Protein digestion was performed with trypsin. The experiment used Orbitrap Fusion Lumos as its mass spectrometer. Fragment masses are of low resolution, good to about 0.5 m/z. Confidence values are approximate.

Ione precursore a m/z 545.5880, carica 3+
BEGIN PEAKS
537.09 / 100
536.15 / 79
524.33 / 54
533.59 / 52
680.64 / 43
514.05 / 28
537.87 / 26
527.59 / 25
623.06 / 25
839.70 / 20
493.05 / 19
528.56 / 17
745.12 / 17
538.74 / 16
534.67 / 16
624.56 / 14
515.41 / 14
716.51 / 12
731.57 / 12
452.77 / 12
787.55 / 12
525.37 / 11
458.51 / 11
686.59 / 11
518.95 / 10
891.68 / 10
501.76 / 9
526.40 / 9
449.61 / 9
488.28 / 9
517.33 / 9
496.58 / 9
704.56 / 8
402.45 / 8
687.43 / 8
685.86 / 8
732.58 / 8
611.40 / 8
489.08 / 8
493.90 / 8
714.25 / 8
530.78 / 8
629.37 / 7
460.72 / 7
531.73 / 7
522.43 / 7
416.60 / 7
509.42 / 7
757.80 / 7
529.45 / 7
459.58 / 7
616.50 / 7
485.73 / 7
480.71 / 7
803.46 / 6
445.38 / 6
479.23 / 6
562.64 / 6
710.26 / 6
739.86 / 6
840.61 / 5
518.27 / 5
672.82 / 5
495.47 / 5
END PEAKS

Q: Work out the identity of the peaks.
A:
y6: 716.51
y7 +S: 803.46
y7++: 402.45
y8++ +T: 452.77
y9++ +A: 488.28
y12++ +GIV: 623.06
y13++ +D: 680.64
b14++: 745.12

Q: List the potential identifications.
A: M(+15.99)QDGIVATSYHPGDK (confidence 99%)

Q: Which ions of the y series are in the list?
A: y6, y7, y8, y9, y12 and y13.

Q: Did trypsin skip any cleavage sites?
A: Missed sites: 0.

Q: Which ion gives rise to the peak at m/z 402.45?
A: m/z 402.45 corresponds to y7++, i.e. the last 7 residues (SYHPGDK), charge 2+.

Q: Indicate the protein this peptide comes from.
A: H/ACA ribonucleoprotein complex subunit (SELMODRAFT_266974, D8R5G8), residues 102 to 116.